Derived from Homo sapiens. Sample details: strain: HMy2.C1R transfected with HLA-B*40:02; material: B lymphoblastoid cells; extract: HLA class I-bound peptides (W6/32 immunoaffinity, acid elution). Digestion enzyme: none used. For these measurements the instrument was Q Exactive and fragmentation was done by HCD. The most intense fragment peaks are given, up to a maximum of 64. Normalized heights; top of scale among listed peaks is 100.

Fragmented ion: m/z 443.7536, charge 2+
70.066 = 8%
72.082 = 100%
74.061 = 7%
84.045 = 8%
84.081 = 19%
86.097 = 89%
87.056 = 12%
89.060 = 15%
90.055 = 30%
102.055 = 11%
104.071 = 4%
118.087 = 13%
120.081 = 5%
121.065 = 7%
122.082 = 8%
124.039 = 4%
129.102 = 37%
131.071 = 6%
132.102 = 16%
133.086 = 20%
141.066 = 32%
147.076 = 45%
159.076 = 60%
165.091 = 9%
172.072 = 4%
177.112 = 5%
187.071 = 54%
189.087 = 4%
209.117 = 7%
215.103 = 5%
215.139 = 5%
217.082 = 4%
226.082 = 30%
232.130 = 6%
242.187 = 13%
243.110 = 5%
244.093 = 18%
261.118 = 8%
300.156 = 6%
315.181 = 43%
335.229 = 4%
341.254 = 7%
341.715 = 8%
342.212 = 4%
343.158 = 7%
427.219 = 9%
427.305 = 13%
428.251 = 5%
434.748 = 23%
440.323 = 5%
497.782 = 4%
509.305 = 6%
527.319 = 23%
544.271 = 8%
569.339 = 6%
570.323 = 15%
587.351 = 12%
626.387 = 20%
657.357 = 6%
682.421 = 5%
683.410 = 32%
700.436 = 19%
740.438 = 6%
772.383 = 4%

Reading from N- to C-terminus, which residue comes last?
A = alanine.

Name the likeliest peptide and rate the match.
GELKVVNGA, probability 0.99

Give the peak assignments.
72.082 immonium V; 84.045 immonium E-H2O; 84.081 immonium K-NH3; 86.097 immonium L/I; 87.056 immonium N; 90.055 y1; 102.055 immonium E; 147.076 y2; 159.076 a2; 172.072 NG internal; 187.071 b2; 242.187 LK internal; 243.110 y3-H2O; 244.093 y3-NH3; 261.118 y3; 300.156 b3; 341.254 LKV internal; 343.158 y4-NH3; 428.251 b4; 434.748 p-H2O++; 440.323 LKVV internal; 509.305 b5-H2O; 527.319 b5; 570.323 y6-NH3; 587.351 y6; 626.387 b6; 683.410 y7-NH3; 700.436 y7; 740.438 b7

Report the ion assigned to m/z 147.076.
m/z: 147.076 | Ion: y2 | Description: the last 2 residues (GA), charge 1+

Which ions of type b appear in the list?
b2, b3, b4, b5, b6 and b7.